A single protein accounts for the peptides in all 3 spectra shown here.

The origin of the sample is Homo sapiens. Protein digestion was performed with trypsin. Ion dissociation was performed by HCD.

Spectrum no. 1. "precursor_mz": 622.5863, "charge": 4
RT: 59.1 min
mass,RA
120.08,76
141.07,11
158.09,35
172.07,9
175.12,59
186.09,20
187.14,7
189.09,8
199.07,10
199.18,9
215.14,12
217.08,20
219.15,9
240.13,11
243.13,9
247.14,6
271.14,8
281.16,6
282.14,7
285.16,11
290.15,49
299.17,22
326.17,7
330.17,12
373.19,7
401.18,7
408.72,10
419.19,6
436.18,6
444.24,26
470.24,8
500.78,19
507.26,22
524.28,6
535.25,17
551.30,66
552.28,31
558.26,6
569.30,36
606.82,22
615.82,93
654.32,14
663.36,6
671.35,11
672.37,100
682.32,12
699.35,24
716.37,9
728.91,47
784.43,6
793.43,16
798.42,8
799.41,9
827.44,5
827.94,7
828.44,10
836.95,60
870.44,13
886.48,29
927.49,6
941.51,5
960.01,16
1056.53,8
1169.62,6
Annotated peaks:
- 175.12: y1
- 290.15: y2
- 419.19: y3
- 408.72: y6++
- 444.24: y7++
- 500.78: y8++
- 551.30: y9++
- 615.82: y10++
- 672.37: y11++
- 728.91: y12++
- 793.43: y13++
- 836.95: y14++
- 886.48: y15++
- 960.01: y16++
- 186.09: b2
- 299.17: b3
- 470.24: b5
- 569.30: b6
- 716.37: b7
- 401.18: y3-H2O
- 558.26: y4-NH3
- 671.35: y5-NH3
- 799.41: y6-NH3
- 870.44: y7-NH3
- 606.82: y10-H2O++
- 663.36: y11-H2O++
- 784.43: y13-H2O++
- 827.94: y14-H2O++
- 828.44: y14-NH3++
- 281.16: b3-H2O
- 282.14: b3-NH3
- 552.28: b6-NH3
- 699.35: b7-NH3
- 798.42: b8-NH3
- 158.09: a2
- 172.07: int. GN
- 187.14: int. TL-CO
- 189.09: int. SE-CO
- 199.07: int. SE-H2O
- 215.14: int. TL
- 217.08: int. SE
- 219.15: int. VF-CO
- 243.13: int. EL
- 247.14: int. VF
- 271.14: int. GNV
- 285.16: int. LGN
- 330.17: int. SEL
- 120.08: imm. F
Potential peptides: {"NALGNVFVSELLETLAQLREDR": 0.99}

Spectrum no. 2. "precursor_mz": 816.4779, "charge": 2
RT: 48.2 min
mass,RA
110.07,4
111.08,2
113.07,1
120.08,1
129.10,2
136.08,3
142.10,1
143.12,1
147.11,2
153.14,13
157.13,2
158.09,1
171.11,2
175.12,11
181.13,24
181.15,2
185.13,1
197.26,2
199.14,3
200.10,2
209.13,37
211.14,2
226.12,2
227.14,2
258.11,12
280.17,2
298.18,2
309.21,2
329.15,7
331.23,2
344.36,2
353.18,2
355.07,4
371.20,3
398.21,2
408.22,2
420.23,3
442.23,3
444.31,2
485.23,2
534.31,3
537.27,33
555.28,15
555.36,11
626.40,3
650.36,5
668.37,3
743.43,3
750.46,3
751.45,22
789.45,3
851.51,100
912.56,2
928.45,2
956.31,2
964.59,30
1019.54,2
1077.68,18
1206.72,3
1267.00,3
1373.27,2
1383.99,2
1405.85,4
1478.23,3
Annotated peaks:
- 175.12: y1
- 555.36: y5
- 626.40: y6
- 851.51: y8
- 964.59: y9
- 1077.68: y10
- 1206.72: y11
- 227.14: b2
- 298.18: b3
- 555.28: b5
- 668.37: b6
- 158.09: y1-NH3
- 751.45: y14-NH3++
- 209.13: b2-H2O
- 280.17: b3-H2O
- 408.22: b4-H2O
- 537.27: b5-H2O
- 650.36: b6-H2O
- 199.14: a2
- 143.12: int. AV-CO
- 157.13: int. LA-CO
- 171.11: int. AV
- 185.13: int. LA
- 200.10: int. AQ
- 211.14: int. LP
- 226.12: int. PQ
- 258.11: int. QE
- 329.15: int. AQE
- 353.18: int. QEI-H2O
- 371.20: int. QEI
- 442.23: int. LAQE
Potential peptides: {"[Acetyl]-ALAQEILPQAPIAVR": 0.99}

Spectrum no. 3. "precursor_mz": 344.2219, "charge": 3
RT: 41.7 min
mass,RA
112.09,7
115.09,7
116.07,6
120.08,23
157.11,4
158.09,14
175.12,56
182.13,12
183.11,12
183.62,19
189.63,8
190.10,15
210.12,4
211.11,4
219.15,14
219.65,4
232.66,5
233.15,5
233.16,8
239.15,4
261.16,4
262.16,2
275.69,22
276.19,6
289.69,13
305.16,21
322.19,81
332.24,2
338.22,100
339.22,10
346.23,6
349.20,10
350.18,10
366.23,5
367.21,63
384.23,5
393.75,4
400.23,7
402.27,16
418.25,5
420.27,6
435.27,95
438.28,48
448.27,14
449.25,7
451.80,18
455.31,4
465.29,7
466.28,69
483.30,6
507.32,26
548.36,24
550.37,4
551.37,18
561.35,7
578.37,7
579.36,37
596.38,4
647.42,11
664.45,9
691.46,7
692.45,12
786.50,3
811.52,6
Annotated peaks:
- 175.12: y1
- 322.19: y2
- 435.27: y3
- 548.36: y4
- 647.42: y5
- 402.27: y6++
- 451.80: y7++
- 384.23: b3
- 483.30: b4
- 596.38: b5
- 157.11: y1-H2O
- 158.09: y1-NH3
- 305.16: y2-NH3
- 418.25: y3-NH3
- 786.50: y6-NH3
- 393.75: y6-NH3++
- 210.12: b2-H2O
- 211.11: b2-NH3
- 366.23: b3-H2O
- 367.21: b3-NH3
- 183.62: b3-H2O++
- 465.29: b4-H2O
- 466.28: b4-NH3
- 233.15: b4-H2O++
- 578.37: b5-H2O
- 579.36: b5-NH3
- 289.69: b5-H2O++
- 691.46: b6-H2O
- 692.45: b6-NH3
- 346.23: b6-H2O++
- 455.31: a4
- 338.22: precursor-H2O+++
- 233.16: int. LF-CO
- 261.16: int. LF
- 112.09: imm. R-NH3
- 120.08: imm. F
Potential peptides: {"QVRVLLFR": 0.99}

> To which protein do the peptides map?
Enoyl-CoA hydratase domain-containing protein 2, mitochondrial (ECHDC2, Q86YB7).

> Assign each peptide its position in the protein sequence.
NALGNVFVSELLETLAQLREDR (54-75), QVRVLLFR (76-83), ALAQEILPQAPIAVR (226-240).

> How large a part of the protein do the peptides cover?
Coverage: 45 of 292 residues, 15%.